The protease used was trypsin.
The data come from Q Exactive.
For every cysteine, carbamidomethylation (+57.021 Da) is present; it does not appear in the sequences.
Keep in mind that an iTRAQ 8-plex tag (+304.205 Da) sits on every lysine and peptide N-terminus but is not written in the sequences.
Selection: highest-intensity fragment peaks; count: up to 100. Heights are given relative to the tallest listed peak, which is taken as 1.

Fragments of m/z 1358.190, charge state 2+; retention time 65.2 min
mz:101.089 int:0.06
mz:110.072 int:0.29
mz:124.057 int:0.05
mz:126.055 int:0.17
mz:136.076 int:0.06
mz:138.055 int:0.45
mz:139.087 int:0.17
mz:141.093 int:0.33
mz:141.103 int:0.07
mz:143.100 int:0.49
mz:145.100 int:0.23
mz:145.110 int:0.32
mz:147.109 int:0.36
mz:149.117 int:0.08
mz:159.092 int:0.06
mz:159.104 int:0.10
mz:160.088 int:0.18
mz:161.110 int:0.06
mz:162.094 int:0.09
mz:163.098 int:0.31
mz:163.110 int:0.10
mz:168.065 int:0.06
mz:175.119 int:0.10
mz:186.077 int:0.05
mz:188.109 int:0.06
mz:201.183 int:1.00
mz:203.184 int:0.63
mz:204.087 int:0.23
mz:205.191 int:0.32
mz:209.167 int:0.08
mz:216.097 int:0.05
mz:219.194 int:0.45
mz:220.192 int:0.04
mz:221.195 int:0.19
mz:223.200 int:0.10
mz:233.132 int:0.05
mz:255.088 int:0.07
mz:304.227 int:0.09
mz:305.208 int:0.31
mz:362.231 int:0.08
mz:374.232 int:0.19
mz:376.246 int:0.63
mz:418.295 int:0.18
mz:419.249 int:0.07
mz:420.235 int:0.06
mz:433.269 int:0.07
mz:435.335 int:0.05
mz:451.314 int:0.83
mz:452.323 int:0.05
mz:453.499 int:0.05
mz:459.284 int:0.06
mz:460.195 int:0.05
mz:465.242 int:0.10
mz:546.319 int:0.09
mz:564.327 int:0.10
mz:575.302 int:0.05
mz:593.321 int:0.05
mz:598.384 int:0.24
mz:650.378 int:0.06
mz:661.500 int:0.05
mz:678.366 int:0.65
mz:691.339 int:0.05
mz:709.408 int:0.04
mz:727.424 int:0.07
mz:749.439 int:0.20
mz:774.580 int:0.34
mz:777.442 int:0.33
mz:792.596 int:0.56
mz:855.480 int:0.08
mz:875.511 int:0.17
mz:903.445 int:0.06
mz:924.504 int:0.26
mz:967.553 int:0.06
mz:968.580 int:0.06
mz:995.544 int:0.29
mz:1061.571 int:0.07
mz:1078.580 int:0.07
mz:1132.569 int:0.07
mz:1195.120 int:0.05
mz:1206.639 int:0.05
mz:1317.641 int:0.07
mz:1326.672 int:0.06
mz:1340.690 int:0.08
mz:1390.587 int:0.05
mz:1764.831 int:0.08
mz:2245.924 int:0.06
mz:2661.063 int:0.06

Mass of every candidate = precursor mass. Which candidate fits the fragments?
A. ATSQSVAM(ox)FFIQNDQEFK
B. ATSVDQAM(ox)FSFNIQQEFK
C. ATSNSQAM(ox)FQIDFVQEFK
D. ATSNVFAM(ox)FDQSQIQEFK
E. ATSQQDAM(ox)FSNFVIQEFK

D: ATSNVFAM(ox)FDQSQIQEFK. The matched b and y ions number 6 for A, 6 for B, 7 for C, 11 for D and 7 for E.

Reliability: 99%
Peak labels:
b1	376.246
y1	451.314
b2-H2O	459.284
b3-H2O	546.319
b3	564.327
y2	598.384
a4	650.378
b4	678.366
y3-H2O	709.408
y3	727.424
a5	749.439
b5	777.442
y4	855.480
b6	924.504
a7	967.553
y5	968.580
b7	995.544
b8-CH4SO	1078.580